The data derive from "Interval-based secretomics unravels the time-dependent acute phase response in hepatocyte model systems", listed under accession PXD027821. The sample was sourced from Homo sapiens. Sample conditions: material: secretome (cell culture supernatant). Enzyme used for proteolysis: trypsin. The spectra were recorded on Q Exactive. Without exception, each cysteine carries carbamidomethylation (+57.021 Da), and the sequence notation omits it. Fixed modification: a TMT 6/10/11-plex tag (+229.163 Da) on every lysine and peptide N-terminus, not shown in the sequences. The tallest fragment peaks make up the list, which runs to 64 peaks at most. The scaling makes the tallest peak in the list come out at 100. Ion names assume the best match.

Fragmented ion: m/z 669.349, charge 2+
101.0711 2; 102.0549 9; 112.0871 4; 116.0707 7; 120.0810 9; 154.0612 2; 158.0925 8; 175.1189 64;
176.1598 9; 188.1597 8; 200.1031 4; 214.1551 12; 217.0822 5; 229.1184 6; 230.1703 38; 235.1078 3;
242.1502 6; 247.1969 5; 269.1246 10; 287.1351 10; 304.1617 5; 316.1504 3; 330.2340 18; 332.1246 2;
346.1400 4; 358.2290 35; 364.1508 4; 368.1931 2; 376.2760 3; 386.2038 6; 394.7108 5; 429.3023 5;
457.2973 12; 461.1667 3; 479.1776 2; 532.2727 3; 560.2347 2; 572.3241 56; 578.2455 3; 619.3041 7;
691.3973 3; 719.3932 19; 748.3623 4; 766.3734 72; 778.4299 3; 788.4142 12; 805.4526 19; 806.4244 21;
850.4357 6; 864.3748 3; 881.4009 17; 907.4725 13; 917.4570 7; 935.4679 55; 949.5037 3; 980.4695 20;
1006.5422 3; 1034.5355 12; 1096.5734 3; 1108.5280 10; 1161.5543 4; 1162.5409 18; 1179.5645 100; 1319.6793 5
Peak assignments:
y1 175.12
y2 304.16
y4 532.27
y5 619.30
y6 766.37
y7 881.40
y8 980.47
b1 358.23
b2 457.30
b3 572.32
b4 719.39
b5 806.42
b6 935.47
b7 1034.54
y1-NH3 158.09
y2-NH3 287.14
y3-NH3 386.20
y6-H2O 748.36
y7-NH3 864.37
b5-H2O 788.41
b6-H2O 917.46
a1 330.23
a2 429.30
a4 691.40
a5 778.43
a6 907.47
a7 1006.54
internal-SE 217.08
internal-EV 229.12
internal-FS 235.11
internal-SEV 316.15
internal-FSE-H2O 346.14
internal-FSE 364.15
internal-DFSE 479.18
imm(Q) 101.07
imm(E) 102.05
imm(R-NH3) 112.09
imm(F) 120.08
intact tag 230.17
Matches:
* QVDFSEVER - 99%
Modified residues: only the fixed ones; Elemental formula: C55[13C]4H93N14[15N]O20; Calculated monoisotopic mass: 1336.6826 Da; Bond coverage: 8 of 8; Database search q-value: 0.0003; Source protein: Plasminogen activator inhibitor 1 (SERPINE1, P05121); Position in protein: 146-154; Residues whose order the peaks leave open: none